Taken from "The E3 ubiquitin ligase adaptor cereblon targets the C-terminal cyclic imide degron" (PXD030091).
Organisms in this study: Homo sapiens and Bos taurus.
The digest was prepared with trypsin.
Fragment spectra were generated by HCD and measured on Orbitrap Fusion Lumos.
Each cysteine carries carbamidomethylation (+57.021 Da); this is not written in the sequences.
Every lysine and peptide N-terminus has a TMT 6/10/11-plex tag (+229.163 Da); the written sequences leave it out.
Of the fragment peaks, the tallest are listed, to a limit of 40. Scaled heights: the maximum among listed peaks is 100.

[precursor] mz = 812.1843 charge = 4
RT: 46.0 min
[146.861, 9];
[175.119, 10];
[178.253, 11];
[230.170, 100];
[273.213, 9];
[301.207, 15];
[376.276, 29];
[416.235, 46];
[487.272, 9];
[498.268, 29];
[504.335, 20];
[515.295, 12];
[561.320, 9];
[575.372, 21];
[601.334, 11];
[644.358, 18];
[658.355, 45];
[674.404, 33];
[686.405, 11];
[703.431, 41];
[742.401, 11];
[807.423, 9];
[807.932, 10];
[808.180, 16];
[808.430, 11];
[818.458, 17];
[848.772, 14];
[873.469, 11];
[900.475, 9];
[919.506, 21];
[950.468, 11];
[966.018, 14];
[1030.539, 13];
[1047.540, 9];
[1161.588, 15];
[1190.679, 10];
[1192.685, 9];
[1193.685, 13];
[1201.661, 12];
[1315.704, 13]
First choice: ADAGKEGNNPAENGDAKTDQAQK
How sure: confident, 99%
Chemical formula: C124[13C]16H229N35[15N]4O48 | Theoretical neutral mass: 3244.7095 Da | Mass error: -0.4 ppm | Cleavages seen: 13 of 22 | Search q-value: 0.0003 | From protein: Non-histone chromosomal protein HMG-17 (HMGN2, P05204) | Residues: 60-82 | Protein's organism: Homo sapiens
Fragment annotation: 376.276 y1+, 504.335 y2+, 575.372 y3+, 703.431 y4+, 818.458 y5+, 919.506 y6+, 674.404 y8++, 966.018 y14++, 301.207 b1+, 416.235 b2+, 487.272 b3+, 1201.661 b8+, 601.334 b8++, 1315.704 b9+, 658.355 b9++, 742.401 b11++, 686.405 y4-NH3+, 273.213 a1+, 807.932 p-NH3++++, 230.170 whole tag, 808.180 p-NH3++++ M+1, 808.430 p-NH3++++ M+2